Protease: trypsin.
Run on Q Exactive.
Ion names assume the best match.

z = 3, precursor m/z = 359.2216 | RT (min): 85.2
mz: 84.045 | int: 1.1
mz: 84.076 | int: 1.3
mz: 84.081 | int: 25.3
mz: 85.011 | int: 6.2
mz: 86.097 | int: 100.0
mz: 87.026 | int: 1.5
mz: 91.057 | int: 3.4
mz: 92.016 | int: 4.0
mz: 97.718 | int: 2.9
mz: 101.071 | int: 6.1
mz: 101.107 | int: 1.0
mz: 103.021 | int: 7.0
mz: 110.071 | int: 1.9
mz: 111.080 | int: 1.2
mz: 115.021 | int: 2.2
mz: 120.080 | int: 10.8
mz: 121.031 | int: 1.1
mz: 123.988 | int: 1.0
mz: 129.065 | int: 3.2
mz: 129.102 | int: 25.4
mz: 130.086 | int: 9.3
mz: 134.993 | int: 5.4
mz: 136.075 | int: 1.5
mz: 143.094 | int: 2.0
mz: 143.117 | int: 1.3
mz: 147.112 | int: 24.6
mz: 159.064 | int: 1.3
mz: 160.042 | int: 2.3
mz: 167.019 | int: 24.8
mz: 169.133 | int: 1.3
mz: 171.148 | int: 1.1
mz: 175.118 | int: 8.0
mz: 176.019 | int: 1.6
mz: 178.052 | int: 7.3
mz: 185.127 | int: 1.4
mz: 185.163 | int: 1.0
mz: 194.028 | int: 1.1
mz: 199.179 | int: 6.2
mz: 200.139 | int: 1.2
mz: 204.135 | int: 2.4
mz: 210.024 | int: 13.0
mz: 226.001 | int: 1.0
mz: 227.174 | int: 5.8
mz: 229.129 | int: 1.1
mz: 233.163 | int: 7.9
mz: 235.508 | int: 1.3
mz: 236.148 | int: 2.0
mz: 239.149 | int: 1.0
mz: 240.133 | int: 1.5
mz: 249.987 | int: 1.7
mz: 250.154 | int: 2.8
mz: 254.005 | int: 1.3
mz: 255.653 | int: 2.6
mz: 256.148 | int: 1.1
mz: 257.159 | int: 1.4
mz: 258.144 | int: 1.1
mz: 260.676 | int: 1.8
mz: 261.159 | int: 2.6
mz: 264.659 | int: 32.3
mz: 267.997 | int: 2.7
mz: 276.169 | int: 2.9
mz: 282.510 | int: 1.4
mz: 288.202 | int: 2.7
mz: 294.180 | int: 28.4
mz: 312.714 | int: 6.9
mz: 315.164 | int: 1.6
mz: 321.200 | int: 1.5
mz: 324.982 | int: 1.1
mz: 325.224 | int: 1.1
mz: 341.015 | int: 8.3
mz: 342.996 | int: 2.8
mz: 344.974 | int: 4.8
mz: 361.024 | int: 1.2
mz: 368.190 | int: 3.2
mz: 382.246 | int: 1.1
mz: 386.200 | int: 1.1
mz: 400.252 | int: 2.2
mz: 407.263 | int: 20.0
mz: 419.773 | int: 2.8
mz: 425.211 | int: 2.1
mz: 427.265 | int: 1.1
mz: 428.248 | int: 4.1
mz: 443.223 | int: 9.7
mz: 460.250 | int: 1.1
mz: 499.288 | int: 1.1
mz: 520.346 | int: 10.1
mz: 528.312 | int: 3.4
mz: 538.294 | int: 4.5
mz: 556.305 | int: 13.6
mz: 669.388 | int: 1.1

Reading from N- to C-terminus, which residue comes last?
That is lysine (K).

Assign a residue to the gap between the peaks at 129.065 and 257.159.
Gap of 128.094 observed, consistent with residue mass 128.095 for lysine (K).

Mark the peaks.
147.112: y1+ +K, 294.180: y2+ +F, 407.263: y3+ +L, 204.135: y3++, 520.346: y4+ +I, 260.676: y4++, 129.065: b2+ +GA, 257.159: b3+ +K, 386.200: b4+ +E, 443.223: b5+ +G, 556.305: b6+ +I, 669.388: b7+ +I, 129.102: y1-H2O+, 130.086: y1-NH3+, 276.169: y2-H2O+, 239.149: b3-H2O+, 240.133: b3-NH3+, 120.080: b3-H2O++, 368.190: b4-H2O+, 425.211: b5-H2O+, 538.294: b6-H2O+, 101.071: a2+, 528.312: a6+, 199.179: int(II-CO), 200.139: int(AK), 227.174: int(II), 233.163: int(LF-CO), 258.144: int(KE), 261.159: int(LF), 315.164: int(KEG), 428.248: int(KEGI), 84.045: imm E-H2O, 84.081: imm K-NH3, 86.097: imm L/I, 101.107: imm K

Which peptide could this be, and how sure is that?
GAKEGIILFK [almost certain]

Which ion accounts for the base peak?
The signal at m/z 86.097 is annotated imm L/I: the immonium ion of leucine or isoleucine.

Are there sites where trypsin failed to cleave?
Count: 1. Location: after K3.